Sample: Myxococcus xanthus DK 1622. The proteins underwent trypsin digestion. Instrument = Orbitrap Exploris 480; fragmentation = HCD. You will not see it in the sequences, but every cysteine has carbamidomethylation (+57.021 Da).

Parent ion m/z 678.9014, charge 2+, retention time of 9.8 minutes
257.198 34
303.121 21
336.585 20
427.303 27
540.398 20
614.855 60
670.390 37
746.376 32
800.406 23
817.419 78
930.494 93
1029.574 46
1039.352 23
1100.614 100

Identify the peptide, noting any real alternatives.
KKAVLASEQNLR, 99%

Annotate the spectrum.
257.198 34 b2
303.121 21 ?
336.585 20 ?
427.303 27 b4
540.398 20 b5
614.855 60 y11^2
670.390 37 parent-17^2
746.376 32 y6
800.406 23 ?
817.419 78 y7
930.494 93 y8
1029.574 46 y9
1039.352 23 ?
1100.614 100 y10

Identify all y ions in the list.
y6, y7, y8, y9, y10 and y11.

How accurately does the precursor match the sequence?
Error in ppm: -0.2 (calculated m/z 678.9015).